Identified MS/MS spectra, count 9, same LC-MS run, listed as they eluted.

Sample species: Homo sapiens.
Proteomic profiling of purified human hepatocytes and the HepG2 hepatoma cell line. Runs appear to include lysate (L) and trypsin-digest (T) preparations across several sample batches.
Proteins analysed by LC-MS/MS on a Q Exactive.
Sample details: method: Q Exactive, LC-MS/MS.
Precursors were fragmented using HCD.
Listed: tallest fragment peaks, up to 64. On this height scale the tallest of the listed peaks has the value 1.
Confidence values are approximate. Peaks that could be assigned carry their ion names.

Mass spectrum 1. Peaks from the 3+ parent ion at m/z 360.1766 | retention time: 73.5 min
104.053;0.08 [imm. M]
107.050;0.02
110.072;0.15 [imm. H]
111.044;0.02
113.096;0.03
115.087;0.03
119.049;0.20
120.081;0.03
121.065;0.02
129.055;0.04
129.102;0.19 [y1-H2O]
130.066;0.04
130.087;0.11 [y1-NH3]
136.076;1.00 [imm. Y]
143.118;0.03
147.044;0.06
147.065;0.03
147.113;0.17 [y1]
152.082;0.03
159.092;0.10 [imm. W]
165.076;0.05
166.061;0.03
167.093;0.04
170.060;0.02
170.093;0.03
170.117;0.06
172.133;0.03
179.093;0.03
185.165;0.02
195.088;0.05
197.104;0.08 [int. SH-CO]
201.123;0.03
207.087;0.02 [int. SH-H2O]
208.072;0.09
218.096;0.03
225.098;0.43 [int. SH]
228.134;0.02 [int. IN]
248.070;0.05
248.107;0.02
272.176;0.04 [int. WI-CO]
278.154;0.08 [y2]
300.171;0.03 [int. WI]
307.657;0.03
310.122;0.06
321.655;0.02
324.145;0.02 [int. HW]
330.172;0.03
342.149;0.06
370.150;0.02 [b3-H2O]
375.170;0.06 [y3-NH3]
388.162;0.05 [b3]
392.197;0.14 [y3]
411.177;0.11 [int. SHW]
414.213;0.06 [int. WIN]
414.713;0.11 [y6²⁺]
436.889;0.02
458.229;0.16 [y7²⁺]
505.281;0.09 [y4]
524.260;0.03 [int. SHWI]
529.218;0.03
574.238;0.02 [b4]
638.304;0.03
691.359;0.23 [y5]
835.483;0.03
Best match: YSHWINMK
Estimated probability: 0.99
Mods: none

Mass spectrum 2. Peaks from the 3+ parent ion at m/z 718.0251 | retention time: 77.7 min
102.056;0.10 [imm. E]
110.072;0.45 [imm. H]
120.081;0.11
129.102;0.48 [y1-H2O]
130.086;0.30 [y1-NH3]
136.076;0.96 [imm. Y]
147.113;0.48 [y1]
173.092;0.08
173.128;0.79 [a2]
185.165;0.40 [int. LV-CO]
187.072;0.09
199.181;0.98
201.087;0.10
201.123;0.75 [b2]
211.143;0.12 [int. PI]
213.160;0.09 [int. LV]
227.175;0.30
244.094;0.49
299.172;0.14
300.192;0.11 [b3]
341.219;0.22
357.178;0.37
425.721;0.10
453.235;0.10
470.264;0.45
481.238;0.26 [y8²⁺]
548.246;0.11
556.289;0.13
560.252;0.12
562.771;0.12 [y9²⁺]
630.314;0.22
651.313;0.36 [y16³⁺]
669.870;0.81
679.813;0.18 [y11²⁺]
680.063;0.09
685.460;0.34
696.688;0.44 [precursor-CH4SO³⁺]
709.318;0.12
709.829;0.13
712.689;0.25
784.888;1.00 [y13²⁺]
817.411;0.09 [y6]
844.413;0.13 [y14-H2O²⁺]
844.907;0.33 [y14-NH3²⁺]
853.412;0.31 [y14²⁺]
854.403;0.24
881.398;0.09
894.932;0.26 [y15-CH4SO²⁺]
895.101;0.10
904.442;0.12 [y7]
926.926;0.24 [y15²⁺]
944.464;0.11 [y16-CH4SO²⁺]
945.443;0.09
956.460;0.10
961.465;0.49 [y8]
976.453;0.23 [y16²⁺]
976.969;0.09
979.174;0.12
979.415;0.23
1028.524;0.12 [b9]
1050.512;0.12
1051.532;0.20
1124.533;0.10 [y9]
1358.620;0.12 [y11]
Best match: SLVM(+15.99)HPIYAYGSEEQRQK
Estimated probability: 0.99
Mods: oxidation on M4; Protein: Glutaryl-CoA dehydrogenase, mitochondrial (GCDH, Q92947); Organism: Homo sapiens

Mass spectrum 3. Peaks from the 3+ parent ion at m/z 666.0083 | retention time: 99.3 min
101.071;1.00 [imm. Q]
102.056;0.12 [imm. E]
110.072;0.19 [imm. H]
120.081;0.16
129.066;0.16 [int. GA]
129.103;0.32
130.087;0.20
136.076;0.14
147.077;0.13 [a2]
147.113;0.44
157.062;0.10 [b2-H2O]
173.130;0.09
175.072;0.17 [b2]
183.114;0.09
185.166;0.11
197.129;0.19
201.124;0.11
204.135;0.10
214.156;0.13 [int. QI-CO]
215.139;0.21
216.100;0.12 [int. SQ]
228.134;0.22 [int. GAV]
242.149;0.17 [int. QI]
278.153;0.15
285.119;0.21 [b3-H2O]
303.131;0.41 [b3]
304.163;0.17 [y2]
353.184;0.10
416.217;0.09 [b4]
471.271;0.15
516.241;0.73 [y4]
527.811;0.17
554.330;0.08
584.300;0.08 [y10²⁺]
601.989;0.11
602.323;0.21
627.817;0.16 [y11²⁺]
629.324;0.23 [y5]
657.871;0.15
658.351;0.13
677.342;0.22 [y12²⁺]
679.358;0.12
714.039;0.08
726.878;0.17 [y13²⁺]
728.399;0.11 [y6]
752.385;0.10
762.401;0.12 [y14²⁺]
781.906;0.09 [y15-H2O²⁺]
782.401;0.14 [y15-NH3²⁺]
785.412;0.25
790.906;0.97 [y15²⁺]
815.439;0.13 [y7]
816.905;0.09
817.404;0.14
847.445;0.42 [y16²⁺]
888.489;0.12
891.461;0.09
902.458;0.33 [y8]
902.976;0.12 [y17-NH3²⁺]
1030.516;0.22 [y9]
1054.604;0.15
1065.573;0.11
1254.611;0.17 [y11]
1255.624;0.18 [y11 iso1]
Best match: SSQIGAVVSHQSSVIPDRE
Estimated probability: 0.99
Mods: none; Protein: Pyridoxine-5'-phosphate oxidase (PNPO, Q9NVS9); Organism: Homo sapiens

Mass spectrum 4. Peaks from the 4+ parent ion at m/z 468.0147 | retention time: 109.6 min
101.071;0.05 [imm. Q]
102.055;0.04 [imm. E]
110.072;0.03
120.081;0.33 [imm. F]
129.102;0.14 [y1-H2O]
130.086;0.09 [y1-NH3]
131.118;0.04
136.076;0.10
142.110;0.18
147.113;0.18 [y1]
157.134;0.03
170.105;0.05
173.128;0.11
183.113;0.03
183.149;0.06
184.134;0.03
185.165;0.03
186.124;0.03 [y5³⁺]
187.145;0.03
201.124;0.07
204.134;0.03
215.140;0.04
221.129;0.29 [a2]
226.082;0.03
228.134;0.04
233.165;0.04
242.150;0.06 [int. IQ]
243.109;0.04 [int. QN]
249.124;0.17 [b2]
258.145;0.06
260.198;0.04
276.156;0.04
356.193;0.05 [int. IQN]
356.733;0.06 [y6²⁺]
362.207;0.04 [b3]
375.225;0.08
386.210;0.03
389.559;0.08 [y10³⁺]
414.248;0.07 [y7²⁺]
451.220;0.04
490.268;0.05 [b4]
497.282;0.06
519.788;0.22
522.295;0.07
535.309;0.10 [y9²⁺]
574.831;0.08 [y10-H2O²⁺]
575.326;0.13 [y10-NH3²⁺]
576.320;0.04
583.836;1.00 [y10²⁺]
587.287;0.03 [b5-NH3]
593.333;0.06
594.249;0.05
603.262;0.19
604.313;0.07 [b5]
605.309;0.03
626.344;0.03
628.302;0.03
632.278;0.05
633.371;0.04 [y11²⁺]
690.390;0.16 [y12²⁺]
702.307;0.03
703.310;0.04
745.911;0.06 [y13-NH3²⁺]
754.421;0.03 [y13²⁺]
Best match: TFIQNVPLEDRVRGPK
Estimated probability: 0.99
Mods: none; Protein: Heterogeneous nuclear ribonucleoprotein U (HNRNPU, Q00839); Organism: Homo sapiens

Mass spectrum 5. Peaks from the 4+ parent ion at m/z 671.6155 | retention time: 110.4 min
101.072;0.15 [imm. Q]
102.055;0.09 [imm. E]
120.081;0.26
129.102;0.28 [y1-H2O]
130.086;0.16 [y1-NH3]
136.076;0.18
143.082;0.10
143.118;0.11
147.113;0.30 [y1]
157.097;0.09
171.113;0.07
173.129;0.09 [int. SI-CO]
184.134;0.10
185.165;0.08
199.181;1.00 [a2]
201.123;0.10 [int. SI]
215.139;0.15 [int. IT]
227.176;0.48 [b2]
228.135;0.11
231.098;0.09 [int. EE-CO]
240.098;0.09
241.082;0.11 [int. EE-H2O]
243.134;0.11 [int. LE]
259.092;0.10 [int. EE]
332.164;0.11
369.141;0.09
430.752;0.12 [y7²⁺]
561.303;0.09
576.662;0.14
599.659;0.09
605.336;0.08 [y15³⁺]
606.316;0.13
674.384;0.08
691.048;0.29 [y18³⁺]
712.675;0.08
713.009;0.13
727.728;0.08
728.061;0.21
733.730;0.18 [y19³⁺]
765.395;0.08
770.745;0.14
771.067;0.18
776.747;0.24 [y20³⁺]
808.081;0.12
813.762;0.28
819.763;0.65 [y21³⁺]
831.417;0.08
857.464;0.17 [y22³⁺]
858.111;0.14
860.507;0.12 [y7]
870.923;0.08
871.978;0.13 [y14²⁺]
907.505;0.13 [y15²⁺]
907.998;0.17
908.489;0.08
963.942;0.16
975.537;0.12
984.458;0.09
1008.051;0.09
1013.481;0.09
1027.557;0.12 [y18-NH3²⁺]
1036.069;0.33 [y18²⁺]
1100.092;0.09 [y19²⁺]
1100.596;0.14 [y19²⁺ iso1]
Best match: LLEEQGSIALRQEQIDNQTRITK
Estimated probability: 0.90
Mods: none; Protein: Spectrin alpha chain, non-erythrocytic 1 (SPTAN1, Q13813); Organism: Homo sapiens

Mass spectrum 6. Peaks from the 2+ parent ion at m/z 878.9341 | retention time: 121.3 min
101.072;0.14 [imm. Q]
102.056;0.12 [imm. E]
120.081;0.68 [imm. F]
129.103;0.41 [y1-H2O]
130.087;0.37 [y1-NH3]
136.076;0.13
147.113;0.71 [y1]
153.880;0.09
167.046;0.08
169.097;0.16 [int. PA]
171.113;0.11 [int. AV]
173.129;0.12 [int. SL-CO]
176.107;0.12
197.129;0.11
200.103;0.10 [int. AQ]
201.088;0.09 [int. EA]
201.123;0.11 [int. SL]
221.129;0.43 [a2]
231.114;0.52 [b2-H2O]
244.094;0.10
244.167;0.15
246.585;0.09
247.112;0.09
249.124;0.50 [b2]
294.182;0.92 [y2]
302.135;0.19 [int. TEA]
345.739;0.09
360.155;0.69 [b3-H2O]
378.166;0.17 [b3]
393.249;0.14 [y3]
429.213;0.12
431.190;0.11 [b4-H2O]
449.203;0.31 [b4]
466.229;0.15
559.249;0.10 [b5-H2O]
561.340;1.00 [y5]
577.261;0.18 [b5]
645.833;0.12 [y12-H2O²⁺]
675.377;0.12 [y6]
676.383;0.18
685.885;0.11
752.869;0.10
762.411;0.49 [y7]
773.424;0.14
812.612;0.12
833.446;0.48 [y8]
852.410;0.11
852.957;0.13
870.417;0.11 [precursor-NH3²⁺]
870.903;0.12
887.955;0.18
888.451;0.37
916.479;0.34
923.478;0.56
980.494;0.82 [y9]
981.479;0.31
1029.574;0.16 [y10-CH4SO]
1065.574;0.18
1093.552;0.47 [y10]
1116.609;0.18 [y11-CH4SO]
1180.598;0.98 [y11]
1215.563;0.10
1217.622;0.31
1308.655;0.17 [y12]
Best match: FTEAQSLM(+15.99)ASNPAVFK
Estimated probability: 0.99
Mods: oxidation on M8; Protein: Urocanate hydratase (UROC1, Q96N76); Organism: Homo sapiens

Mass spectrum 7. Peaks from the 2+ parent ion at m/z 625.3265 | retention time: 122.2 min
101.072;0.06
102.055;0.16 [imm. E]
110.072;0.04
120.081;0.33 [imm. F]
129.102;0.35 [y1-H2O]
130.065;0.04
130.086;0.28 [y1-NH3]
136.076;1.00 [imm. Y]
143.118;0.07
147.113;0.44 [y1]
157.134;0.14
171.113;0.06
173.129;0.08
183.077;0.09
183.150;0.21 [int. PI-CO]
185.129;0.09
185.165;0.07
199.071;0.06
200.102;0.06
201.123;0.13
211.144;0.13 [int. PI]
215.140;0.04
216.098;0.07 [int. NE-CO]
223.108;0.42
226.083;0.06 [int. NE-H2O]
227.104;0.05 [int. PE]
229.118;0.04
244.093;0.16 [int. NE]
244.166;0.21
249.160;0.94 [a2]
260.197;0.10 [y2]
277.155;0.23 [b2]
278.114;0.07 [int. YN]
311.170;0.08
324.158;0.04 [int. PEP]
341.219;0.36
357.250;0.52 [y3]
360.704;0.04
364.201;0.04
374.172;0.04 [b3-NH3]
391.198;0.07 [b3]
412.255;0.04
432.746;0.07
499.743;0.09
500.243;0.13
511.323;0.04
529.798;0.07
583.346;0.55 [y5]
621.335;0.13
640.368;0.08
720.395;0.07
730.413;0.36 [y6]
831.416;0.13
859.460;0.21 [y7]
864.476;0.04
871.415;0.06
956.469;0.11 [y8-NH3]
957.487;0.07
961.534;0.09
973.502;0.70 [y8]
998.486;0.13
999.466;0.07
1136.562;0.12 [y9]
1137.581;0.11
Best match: LYNEFPEPIK
Estimated probability: 0.99
Mods: none; Protein: Ras-related protein Rab-7a (RAB7A, P51149); Organism: Homo sapiens

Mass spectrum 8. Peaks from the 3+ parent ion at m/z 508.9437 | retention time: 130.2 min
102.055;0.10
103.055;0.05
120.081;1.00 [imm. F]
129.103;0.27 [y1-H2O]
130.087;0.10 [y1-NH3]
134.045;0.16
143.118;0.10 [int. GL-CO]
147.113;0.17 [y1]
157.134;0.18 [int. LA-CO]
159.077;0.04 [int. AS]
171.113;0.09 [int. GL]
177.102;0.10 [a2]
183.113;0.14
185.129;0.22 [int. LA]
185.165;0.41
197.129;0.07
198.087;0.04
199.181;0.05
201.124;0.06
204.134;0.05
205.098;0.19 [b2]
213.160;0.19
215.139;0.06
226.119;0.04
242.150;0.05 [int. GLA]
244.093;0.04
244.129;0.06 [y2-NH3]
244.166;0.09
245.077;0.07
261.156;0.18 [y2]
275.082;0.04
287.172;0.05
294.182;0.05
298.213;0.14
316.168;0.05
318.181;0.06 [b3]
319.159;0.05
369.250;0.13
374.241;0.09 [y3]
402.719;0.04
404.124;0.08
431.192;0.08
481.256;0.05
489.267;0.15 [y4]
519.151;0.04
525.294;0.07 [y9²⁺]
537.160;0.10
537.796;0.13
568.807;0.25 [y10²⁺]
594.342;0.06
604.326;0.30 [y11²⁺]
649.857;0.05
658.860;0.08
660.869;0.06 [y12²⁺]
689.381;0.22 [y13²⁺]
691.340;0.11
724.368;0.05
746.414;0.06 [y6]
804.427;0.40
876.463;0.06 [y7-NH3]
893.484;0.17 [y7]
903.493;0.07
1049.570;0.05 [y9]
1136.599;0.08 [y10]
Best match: FGLASGVFTRDINK
Estimated probability: 0.99
Mods: none; Protein: Cytosolic 10-formyltetrahydrofolate dehydrogenase (ALDH1L1, O75891); Organism: Homo sapiens

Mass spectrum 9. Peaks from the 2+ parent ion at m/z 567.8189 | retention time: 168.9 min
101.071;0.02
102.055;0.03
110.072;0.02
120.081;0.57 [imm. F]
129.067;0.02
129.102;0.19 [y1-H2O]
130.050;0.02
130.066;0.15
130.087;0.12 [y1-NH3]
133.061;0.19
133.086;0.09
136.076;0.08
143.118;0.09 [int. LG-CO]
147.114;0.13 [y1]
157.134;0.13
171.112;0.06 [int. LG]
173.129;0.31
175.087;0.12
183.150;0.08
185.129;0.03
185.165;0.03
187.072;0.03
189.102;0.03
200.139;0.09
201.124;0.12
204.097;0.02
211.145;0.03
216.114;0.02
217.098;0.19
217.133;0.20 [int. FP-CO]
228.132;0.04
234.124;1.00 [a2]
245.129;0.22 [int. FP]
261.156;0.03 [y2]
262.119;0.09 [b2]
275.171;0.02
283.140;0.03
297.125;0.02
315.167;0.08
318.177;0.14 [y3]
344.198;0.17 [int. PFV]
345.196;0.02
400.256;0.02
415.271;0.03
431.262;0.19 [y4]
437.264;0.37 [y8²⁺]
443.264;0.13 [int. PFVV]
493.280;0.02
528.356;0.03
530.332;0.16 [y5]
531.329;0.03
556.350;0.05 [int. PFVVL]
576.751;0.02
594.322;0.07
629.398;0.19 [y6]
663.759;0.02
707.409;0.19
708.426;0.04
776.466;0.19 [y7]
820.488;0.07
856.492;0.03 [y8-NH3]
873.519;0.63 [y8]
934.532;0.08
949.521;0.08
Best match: NFPFVVLGNK
Estimated probability: 0.99
Mods: none; Protein: Ras-related protein Rab-7a (RAB7A, P51149); Organism: Homo sapiens